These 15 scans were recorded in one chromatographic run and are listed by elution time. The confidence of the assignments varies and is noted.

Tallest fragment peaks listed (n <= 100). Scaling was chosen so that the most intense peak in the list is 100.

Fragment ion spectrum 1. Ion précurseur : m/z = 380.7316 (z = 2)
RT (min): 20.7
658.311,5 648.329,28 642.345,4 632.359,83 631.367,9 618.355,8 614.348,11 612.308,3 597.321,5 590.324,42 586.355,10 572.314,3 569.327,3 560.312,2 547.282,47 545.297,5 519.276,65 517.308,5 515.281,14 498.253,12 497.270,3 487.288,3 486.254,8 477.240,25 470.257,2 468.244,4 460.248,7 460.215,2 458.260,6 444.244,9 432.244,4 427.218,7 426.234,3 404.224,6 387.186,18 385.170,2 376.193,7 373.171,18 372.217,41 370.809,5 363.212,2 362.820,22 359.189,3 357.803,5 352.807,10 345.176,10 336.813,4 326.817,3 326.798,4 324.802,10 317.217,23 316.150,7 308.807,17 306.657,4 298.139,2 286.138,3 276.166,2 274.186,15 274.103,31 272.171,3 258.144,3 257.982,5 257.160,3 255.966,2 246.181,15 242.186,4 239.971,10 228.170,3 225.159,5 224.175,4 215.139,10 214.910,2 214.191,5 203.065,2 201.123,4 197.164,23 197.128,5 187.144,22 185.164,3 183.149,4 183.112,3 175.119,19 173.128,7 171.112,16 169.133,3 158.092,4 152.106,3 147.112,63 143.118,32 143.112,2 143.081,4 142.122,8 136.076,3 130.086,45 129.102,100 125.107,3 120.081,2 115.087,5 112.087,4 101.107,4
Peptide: KLSN[Deamidated]AVK [high, 99%]
Modified residues: deamidation on N4
Matched intensity: 52%
Ions assigned:
129.102 y1-H2O
632.359 y6
519.276 y5
147.112 y1
130.086 y1-NH3
372.217 p-NH3 2+
274.103 internal-SN[Deamidated]A
317.217 y3
387.186 internal-LSN[Deamidated]A
373.171 internal-SN[Deamidated]AV
246.181 y2
515.281 b5
498.253 b5-NH3
614.348 b6
586.355 a6
444.244 b4
427.218 b4-NH3
316.150 internal-LSN[Deamidated]
225.159 b2-NH3
214.191 a2
597.321 b6-NH3
101.107 a1
224.175 b2-H2O
432.244 y4
242.186 b2
497.270 b5-H2O
258.144 b5 2+
286.138 internal-N[Deamidated]AV
487.288 a5
228.170 y2-H2O
426.234 b4-H2O
298.139 internal-LSN[Deamidated]-H2O

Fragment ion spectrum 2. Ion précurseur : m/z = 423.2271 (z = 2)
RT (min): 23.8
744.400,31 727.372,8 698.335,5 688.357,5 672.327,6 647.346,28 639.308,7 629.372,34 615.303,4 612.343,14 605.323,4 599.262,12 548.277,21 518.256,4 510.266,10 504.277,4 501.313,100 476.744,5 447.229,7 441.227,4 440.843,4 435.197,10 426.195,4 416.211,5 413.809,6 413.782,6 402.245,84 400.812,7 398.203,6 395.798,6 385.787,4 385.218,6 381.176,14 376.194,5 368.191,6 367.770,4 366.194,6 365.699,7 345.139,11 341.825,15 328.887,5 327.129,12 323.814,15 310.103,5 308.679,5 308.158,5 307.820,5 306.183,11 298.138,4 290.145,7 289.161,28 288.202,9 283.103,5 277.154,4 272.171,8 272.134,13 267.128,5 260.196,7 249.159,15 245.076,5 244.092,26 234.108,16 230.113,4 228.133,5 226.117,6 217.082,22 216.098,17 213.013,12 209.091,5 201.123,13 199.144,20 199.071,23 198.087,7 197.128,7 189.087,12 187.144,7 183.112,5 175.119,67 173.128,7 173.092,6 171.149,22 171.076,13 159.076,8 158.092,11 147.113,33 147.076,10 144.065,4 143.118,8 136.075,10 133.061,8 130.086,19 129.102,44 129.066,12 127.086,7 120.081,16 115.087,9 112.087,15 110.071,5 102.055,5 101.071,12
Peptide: TN[Deamidated]QVLNR [high, 98%]
Modified residues: deamidation on N2
Matched intensity: 40%
Ions assigned:
501.313 y4
402.245 y3
175.119 y1
629.372 y5
744.400 y6
289.161 y2
199.071 b2-H2O
217.082 b2
112.087 imm R-NH3
612.343 y5-NH3
272.134 y2-NH3
327.129 b3-H2O
189.087 a2
101.071 imm Q
345.139 b3
158.092 y1-NH3
727.372 y6-NH3
385.218 y3-NH3
426.195 b4-H2O

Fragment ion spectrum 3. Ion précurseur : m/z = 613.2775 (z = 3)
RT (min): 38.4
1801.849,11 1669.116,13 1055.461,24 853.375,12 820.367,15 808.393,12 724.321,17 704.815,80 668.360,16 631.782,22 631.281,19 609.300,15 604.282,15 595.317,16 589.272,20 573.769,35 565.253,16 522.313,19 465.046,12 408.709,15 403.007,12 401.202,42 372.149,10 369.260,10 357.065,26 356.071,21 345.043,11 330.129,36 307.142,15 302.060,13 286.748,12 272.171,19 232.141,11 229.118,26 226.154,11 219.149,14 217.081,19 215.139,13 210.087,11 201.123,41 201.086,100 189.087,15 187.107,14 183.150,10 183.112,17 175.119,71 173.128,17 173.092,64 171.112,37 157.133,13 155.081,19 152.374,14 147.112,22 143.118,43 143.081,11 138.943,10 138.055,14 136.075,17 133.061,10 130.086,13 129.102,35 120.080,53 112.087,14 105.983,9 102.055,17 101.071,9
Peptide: AEEVFDSENARPNAC[Carbamidomethyl]K picked at isotope +1 [high, 99%]
Modified residues: carbamidomethylation on C15
Matched intensity: 40%
Ions assigned:
201.086 b2
704.815 y12 2+
173.092 a2
120.080 imm F
330.129 b3
573.769 y10 2+
129.102 y1-H2O
147.112 y1
631.782 y11 2+ isotope
589.272 y5
631.281 y11 2+
102.055 imm E
565.253 y10-NH3 2+
408.709 y7 2+
307.142 y2
112.087 imm R-NH3
130.086 y1-NH3

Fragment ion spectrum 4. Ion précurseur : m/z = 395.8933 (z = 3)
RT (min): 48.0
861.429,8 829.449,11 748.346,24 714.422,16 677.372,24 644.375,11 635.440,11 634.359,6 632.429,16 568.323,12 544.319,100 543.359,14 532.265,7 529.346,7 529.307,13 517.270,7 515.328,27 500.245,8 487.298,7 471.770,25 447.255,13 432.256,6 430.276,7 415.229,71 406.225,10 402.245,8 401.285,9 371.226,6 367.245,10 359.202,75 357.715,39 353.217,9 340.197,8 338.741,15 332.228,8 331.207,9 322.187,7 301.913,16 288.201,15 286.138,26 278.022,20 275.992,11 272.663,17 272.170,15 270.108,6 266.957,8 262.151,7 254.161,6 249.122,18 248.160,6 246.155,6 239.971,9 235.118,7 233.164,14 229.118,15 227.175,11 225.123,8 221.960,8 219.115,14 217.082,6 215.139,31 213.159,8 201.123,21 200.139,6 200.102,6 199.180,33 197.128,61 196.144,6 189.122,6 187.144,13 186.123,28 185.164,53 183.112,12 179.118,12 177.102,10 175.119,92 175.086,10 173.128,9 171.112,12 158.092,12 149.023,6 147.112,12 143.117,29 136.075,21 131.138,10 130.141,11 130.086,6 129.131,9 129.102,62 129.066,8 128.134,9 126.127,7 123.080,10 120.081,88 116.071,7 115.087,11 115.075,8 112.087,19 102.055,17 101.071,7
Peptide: ELIDGIGKPSR picked at isotope +1 [high, 99%]
Modified residues: none
Matched intensity: 34%
Ions assigned:
544.319 y5
175.119 y1
359.202 y3
415.229 y8 2+
357.715 y7 2+
215.139 a2
286.138 internal-IDG
471.770 y9 2+
112.087 imm R-NH3
272.663 y5 2+
102.055 a1
714.422 y7
158.092 y1-NH3
829.449 y8
406.225 y8-H2O 2+
225.123 b2-H2O
262.151 y2
487.298 y4

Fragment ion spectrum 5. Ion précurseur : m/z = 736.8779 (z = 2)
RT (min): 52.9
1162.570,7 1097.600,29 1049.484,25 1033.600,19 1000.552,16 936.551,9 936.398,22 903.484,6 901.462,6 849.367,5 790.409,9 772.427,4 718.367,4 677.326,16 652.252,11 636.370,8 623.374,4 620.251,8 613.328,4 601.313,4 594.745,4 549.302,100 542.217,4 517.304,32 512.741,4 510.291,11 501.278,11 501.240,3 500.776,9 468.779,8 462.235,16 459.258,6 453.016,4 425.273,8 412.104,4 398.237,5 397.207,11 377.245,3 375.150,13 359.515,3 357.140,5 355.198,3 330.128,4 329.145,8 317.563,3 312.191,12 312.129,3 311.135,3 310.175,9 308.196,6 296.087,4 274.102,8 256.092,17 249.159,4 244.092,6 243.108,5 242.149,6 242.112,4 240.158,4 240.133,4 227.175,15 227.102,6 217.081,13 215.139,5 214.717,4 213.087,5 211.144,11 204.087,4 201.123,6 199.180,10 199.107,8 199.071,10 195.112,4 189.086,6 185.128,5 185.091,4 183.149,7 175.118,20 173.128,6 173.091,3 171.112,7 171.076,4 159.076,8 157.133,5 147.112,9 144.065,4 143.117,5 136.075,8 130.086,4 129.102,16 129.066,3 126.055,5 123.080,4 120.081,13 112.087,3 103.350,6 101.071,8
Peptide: DTGTPPLISQPM[Oxidation]AK picked at isotope +1 [fairly high, 90%]; alternatively DTGTPPLISQP[Oxidation]MAK picked at isotope +1 [very low, 5%]
Modified residues: oxidation on M12
Matched intensity: 49%
Ions assigned for the leading candidate:
549.302 y10 2+
517.304 y10-CH4SO 2+
1097.600 y10
1033.600 y10-CH4SO
256.092 b3-H2O
677.326 y6
1000.552 y9
462.235 y4
129.102 y1-H2O
375.150 b4
217.081 b2
501.278 y9 2+ isotope
199.071 b2-H2O
147.112 y1
500.776 y9 2+
790.409 y7
936.551 y9-CH4SO
274.102 b3
636.370 internal-PPLISQ
101.071 imm Q
468.779 y9-CH4SO 2+
201.123 y2-NH3
903.484 y8
308.196 internal-PPL
189.086 a2
398.237 y4-CH4SO
357.140 b4-H2O
613.328 y6-CH4SO
130.086 y1-NH3

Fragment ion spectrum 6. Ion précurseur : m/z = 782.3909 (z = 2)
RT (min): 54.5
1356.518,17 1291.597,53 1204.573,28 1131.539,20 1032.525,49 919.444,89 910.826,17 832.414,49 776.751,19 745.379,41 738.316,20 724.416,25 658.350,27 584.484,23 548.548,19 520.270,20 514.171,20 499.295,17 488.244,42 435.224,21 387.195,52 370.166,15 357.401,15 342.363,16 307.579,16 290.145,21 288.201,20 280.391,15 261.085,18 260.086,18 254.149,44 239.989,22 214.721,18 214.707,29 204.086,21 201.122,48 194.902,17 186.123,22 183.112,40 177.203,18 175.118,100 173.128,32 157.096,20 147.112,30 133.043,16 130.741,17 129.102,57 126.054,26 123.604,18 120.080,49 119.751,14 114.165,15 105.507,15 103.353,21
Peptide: LSASGDLSSSGLTPDR picked at isotope +1 [high, 99%]
Modified residues: none
Matched intensity: 49%
Ions assigned:
175.118 y1
919.444 y9
1291.597 y13
387.195 y3
832.414 y8
1032.525 y10
201.122 b2
254.149 b3-H2O
488.244 y4
745.379 y7
183.112 b2-H2O
173.128 a2
1204.573 y12
658.350 y6
290.145 y2
260.086 internal-SGD
370.166 y3-NH3

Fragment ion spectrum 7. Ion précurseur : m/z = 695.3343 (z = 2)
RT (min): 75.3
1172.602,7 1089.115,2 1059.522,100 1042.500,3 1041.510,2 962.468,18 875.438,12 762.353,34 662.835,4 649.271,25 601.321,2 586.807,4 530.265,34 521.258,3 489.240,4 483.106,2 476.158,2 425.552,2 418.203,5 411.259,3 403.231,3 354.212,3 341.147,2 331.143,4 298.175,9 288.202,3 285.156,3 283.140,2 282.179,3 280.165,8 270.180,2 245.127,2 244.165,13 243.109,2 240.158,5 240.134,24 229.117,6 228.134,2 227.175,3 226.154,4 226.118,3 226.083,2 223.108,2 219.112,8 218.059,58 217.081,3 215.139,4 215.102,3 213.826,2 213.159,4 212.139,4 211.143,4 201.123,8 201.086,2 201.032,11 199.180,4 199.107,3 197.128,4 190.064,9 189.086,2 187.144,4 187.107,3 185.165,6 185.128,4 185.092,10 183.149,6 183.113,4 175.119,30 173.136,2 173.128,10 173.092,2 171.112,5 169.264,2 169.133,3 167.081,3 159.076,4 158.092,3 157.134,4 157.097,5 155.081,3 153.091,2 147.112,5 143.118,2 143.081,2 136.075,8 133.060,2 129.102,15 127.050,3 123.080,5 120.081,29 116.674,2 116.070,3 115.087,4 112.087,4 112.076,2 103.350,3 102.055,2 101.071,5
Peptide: GC[Carbamidomethyl]LPSILC[Carbamidomethyl]AQN[Deamidated]R [fairly high, 85%]; alternatively GC[Carbamidomethyl]LPSILC[Carbamidomethyl]AQ[Deamidated]NR [very low, 10%]
Modified residues: carbamidomethylation on C2, carbamidomethylation on C8 and deamidation on N11
Matched intensity: 61%
Ions assigned for the leading candidate:
1059.522 y9
218.059 b2
530.265 y9 2+
762.353 y6
175.119 y1
649.271 y5
962.468 y8
875.438 y7
173.128 internal-SI-CO
185.092 internal-PS
298.175 internal-LPS
190.064 a2
280.165 internal-LPS-H2O
201.123 internal-SI
1172.602 y10
183.149 internal-LP-CO
157.097 internal-PS-CO
101.071 imm Q
418.203 y3
199.180 internal-IL-CO
586.807 y10 2+
489.240 y4
331.143 b3
211.143 internal-LP
112.087 imm R-NH3
183.113 internal-SI-H2O
1042.500 y9-NH3
227.175 internal-IL
158.092 y1-NH3
521.258 y9-H2O 2+
167.081 internal-PS-H2O
411.259 internal-LPSI
1041.510 y9-H2O

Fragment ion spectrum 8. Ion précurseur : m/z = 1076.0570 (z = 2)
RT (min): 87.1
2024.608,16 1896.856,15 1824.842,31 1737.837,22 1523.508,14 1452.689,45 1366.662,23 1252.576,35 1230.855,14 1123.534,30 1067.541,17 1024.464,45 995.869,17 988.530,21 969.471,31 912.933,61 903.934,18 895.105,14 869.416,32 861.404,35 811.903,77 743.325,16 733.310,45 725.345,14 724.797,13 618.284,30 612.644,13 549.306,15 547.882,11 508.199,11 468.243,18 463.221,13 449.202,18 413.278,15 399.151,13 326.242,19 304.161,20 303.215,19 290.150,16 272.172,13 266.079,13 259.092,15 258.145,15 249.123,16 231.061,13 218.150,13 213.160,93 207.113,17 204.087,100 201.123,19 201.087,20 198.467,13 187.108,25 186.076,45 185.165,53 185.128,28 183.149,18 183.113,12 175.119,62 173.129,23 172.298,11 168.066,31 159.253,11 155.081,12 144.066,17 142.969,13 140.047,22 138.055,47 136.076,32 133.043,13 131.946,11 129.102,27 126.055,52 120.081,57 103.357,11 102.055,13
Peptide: LVISN[Deamidated]GLSLEVYKDEANER picked at isotope +1 [fairly high, 90%]
Modified residues: deamidation on N5
Matched intensity: 48%
Ions assigned:
213.160 b2
811.903 y14 2+
175.119 y1
912.933 y16 2+
185.165 a2
1452.689 y12
1024.464 y8
733.310 y6
1252.576 y10
861.404 y7
136.076 imm Y
869.416 y15 2+
1824.842 y16
969.471 y17 2+
1123.534 y9
618.284 y5
173.129 internal-IS-CO
1737.837 y15
304.161 y2
201.087 internal-EA
326.242 b3
201.123 internal-IS
903.934 y16-H2O 2+
258.145 internal-GLS
413.278 b4
102.055 imm E
183.113 internal-IS-H2O

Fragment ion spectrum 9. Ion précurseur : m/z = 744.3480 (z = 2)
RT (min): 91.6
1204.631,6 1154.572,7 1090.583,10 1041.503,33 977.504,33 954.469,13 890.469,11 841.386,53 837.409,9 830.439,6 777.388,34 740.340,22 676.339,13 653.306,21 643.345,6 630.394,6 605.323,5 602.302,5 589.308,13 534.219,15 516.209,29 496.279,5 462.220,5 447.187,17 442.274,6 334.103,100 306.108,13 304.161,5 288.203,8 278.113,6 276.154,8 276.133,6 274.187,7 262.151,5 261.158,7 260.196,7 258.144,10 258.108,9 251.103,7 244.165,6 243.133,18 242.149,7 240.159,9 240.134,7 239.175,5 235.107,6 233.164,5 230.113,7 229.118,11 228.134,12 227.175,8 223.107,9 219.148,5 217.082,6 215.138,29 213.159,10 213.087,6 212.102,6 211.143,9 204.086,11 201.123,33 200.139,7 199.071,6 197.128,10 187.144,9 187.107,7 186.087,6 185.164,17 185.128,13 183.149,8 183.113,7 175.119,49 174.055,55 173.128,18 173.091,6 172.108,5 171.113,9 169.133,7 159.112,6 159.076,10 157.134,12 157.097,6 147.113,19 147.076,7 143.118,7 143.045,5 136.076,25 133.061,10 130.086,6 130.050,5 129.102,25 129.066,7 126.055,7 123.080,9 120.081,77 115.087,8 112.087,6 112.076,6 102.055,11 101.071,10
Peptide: DW[Dioxidation]ISITSPFM[Oxidation]SR [medium, 80%]; alternatively DW[Dioxidation]ISITSP[Oxidation]FMSR [very low, 5%]
Ions assigned for the leading candidate:
334.103 b2
120.081 imm F
841.386 y7
175.119 y1
777.388 y7-CH4SO
977.504 y9-CH4SO
1041.503 y9
516.209 b4-H2O
740.340 y6
653.306 y5
447.187 b3
534.219 b4
306.108 a2
954.469 y8
676.339 y6-CH4SO
589.308 y5-CH4SO
890.469 y8-CH4SO
1090.583 y10-CH4SO
112.087 imm R-NH3
262.151 y2

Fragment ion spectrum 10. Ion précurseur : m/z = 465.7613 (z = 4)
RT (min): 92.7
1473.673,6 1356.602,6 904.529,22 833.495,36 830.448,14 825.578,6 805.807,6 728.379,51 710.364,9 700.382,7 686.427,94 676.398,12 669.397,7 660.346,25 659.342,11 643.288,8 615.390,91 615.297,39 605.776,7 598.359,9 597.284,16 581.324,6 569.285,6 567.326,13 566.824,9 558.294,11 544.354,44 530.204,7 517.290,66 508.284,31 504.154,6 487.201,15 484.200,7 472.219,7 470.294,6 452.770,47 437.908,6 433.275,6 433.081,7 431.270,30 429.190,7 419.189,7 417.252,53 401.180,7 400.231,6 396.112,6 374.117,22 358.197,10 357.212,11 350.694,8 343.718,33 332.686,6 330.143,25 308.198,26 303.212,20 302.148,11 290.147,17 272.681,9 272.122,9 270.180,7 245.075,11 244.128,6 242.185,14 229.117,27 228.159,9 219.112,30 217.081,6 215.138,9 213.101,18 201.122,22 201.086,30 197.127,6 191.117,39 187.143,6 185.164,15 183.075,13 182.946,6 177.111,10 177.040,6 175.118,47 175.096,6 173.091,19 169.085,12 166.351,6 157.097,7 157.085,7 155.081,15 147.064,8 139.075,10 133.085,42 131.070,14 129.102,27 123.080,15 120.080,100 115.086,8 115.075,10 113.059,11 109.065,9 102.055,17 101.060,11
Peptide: TVNNEWGTTKIALKAGR picked at isotope +1 [medium, 70%]; alternatively other [very low, 30%]
Ions assigned:
615.390 y6
175.118 y1
544.354 y5
431.270 y4
308.198 y6 2+
201.122 b2
102.055 imm E
272.681 y5 2+
598.359 y6-NH3

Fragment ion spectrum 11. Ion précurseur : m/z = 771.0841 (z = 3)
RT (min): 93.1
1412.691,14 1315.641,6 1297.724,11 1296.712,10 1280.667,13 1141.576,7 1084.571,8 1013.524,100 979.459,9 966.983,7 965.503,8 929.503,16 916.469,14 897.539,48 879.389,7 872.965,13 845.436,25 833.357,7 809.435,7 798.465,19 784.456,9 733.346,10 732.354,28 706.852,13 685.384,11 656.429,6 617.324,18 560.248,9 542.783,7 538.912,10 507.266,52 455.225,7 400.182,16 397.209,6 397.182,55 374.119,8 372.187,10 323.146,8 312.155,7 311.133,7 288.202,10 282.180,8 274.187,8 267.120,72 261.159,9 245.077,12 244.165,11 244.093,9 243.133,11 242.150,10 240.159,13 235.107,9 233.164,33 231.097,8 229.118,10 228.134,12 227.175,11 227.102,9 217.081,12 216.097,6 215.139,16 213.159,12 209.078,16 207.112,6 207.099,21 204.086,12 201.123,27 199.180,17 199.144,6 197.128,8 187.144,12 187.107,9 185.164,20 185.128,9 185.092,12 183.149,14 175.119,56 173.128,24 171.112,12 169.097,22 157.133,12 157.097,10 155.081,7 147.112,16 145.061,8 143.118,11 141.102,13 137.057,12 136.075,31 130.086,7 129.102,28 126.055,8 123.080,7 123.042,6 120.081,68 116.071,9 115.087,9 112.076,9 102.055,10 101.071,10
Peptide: LKGAIDSLVPSSGAPALDEALER picked at isotope +2 [high, 99%]
Modified residues: none
Matched intensity: 36%
Ions assigned:
1013.524 y9
175.119 y1
507.266 y9 2+
897.539 b9
233.164 b5-H2O 2+
732.354 y6
845.436 y7
798.465 b8
617.324 y5
400.182 internal-PSSGA
1412.691 y14
916.469 y8
706.852 y14 2+
141.102 b3-H2O 2+
1297.724 b14 isotope
685.384 b7
1296.712 b14
102.055 imm E
242.150 internal-GAI
1084.571 y10
282.180 b3-NH3
1141.576 y11
542.783 y10 2+
397.209 internal-PALD
216.097 internal-SGA
1315.641 y13

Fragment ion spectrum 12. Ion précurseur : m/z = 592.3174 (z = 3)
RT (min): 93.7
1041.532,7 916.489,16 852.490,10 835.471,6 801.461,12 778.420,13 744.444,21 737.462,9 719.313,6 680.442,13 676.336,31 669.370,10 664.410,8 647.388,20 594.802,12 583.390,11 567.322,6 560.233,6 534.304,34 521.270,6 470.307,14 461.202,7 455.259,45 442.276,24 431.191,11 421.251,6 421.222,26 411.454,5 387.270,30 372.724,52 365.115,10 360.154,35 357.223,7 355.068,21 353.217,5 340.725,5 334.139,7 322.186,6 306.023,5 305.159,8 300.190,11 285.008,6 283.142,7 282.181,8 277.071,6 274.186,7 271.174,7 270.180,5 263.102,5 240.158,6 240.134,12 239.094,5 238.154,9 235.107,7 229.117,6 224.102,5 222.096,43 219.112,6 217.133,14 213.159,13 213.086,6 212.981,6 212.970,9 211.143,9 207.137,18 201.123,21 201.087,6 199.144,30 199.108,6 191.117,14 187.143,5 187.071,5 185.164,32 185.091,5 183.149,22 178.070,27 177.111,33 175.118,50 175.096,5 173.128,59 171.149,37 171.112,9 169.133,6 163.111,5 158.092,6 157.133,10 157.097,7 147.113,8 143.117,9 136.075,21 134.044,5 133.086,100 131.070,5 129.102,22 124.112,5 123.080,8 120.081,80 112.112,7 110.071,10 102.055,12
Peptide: VVTPFDAEN[Deamidated]GPLIM[Oxidation]VR [medium, 70%]; alternatively VVTPFDAENGPLIM[Oxidation]VR picked at isotope +1 [very low, 20%]
Ions assigned for the leading candidate:
120.081 imm F
372.724 y6 2+
175.118 y1
171.149 a2
360.154 internal-PFD
534.304 y4
199.144 b2
421.222 y3
744.444 y6
647.388 y5
916.489 y8
470.307 y4-CH4SO
680.442 y6-CH4SO
801.461 y7
102.055 imm E
583.390 y5-CH4SO
431.191 internal-PFDA
300.190 b3
852.490 y8-CH4SO
737.462 y7-CH4SO
282.181 b3-H2O
334.139 internal-FDA
274.186 y2
357.223 y3-CH4SO
461.202 internal-TPFD
158.092 y1-NH3
560.233 internal-PFDAE
340.725 y6-CH4SO 2+

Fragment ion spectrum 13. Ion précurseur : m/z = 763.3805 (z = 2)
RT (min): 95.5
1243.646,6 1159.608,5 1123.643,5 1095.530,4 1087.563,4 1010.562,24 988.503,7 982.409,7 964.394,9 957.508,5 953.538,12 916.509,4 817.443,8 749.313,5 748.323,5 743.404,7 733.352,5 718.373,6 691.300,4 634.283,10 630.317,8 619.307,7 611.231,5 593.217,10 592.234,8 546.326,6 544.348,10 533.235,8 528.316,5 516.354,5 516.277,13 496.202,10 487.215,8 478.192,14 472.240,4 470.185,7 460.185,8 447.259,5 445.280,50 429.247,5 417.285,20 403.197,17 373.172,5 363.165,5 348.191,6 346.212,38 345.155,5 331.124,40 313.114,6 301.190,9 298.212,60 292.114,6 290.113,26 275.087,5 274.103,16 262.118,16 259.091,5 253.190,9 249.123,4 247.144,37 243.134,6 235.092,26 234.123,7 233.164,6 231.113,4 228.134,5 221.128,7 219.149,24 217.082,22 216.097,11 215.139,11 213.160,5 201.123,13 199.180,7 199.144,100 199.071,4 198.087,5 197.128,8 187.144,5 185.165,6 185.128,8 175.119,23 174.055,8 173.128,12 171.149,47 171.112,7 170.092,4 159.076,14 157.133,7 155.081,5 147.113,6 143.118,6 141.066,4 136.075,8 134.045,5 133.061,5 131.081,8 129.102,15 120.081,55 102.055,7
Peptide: VVVFVTDGVNFGGTD [high, 99%]
Modified residues: none
Matched intensity: 63%
Termini: one end was not made by the enzyme
Ions assigned:
199.144 b2
298.212 b3
120.081 imm F
445.280 b4
171.149 a2
331.124 y4-H2O
346.212 internal-VVF
247.144 internal-VF
235.092 y2
219.149 internal-VF-CO
217.082 y2-H2O
417.285 a4
274.103 y3-H2O
262.118 internal-NF
159.076 internal-GT
478.192 y5-H2O
201.123 internal-VT
173.128 internal-VT-CO
216.097 internal-GGT
544.348 b5
593.217 y6-NH3
496.202 y5
964.394 y10-H2O
817.443 b8
592.234 y6-H2O
131.081 internal-GT-CO
234.123 internal-NF-CO
982.409 y10
348.191 internal-FVT
292.114 y3
134.045 y1
516.354 a5
1159.608 b11-H2O
447.259 internal-VFVT
363.165 internal-FGGT
748.323 y8-H2O
198.087 internal-GGT-H2O
749.313 y8-NH3
373.172 internal-VTDG
141.066 internal-GT-H2O
916.509 b9
691.300 y7-H2O

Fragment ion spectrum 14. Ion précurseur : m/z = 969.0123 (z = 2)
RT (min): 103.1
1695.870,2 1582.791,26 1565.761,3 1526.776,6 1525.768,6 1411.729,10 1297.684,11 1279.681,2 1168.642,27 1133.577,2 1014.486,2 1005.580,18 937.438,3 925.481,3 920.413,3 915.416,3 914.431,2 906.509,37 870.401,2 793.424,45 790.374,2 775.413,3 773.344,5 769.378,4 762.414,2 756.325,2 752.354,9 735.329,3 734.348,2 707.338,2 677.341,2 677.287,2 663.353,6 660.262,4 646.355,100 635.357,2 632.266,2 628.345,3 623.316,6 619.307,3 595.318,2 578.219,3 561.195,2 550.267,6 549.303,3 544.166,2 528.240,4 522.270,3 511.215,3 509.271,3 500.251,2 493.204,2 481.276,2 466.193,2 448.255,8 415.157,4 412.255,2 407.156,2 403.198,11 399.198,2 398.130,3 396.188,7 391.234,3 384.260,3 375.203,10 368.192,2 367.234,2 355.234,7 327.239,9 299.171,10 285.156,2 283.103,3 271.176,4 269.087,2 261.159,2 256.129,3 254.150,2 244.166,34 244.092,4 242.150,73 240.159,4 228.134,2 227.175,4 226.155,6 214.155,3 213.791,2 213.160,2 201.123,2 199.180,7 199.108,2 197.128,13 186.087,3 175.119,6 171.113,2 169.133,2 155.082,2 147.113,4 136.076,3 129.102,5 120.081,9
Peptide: GALLGNNEYVLFPTGFPK [medium, 75%]; alternatively other [very low, 25%]
Ions assigned:
646.355 y6
242.150 b3
793.424 y7
906.509 y8
244.166 y2
1168.642 y10
1582.791 y14
1005.580 y9
403.198 internal-FPTG
1297.684 y11
1411.729 y12
327.239 a4
752.354 b8-NH3
120.081 imm F
448.255 y4
355.234 b4
199.180 internal-LL-CO
1526.776 y13 isotope
1525.768 y13
226.155 y2-H2O
623.316 b7-NH3
129.102 y1-H2O
769.378 b8
415.157 internal-GNNE
244.092 internal-NE
227.175 internal-LL
147.113 y1
391.234 y3
509.271 b6-NH3
1565.761 y14-NH3
384.260 a5
915.416 b9-NH3
214.155 a3
628.345 y6-H2O
775.413 y7-H2O
256.129 internal-PTG
549.303 y5
136.076 imm Y
399.198 internal-LGNN
1695.870 y15
407.156 internal-NEY
500.251 internal-PTGFP
1014.486 b10-NH3
261.159 internal-LF
285.156 internal-LGN
199.108 internal-PT
171.113 internal-LG
1279.681 y11-H2O
914.431 b9-H2O
213.160 internal-VL
412.255 b5

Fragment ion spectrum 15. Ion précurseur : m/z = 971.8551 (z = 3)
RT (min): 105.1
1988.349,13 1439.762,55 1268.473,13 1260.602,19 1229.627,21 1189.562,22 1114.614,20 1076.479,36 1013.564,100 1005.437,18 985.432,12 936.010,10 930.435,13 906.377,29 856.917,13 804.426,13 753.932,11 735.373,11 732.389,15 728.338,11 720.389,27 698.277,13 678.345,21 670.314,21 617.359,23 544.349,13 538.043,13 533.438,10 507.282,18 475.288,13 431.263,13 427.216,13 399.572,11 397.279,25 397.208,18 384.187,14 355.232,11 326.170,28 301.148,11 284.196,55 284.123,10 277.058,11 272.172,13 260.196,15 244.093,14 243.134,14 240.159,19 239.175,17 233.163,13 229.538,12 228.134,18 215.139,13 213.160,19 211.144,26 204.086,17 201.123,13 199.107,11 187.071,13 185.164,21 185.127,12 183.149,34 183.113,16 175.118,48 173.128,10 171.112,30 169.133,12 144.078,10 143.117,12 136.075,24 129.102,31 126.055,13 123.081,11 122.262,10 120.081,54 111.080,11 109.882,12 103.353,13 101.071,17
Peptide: VALLFTTGPQSTQQPLN[Deamidated]TPLADAASQLK picked at isotope +2 [fairly high, 90%]
Modified residues: deamidation on N17
Matched intensity: 43%
Ions assigned:
1013.564 y10
284.196 b3
1439.762 y14
120.081 imm F
129.102 y1-H2O
171.112 b2
326.170 internal-PLN[Deamidated]
720.389 y14 2+
397.279 b4
617.359 y6
670.314 internal-PQSTQQ
1229.627 y12
1114.614 y11
507.282 y10 2+
397.208 internal-PLAD
101.071 imm Q
260.196 y2
732.389 y7
384.187 internal-TGPQ
427.216 internal-PLN[Deamidated]T
544.349 b5
475.288 y4
143.117 a2

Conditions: The sample is from Stylophora pistillata. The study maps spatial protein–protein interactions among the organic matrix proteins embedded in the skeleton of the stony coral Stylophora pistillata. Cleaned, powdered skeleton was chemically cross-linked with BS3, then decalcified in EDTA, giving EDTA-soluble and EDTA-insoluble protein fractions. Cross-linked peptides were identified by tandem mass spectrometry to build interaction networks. Bleached skeletal powder cross-linked with BS3 (5 or 10 mM), decalcified in 0.5 M EDTA into soluble and insoluble fractions, SDS-PAGE stacked, in-gel trypsin digestion; C18 reversed-phase LC-MS/MS on Q Exactive HF, cross-link search. The digesting enzyme was trypsin. Analysis was carried out on Q Exactive HF.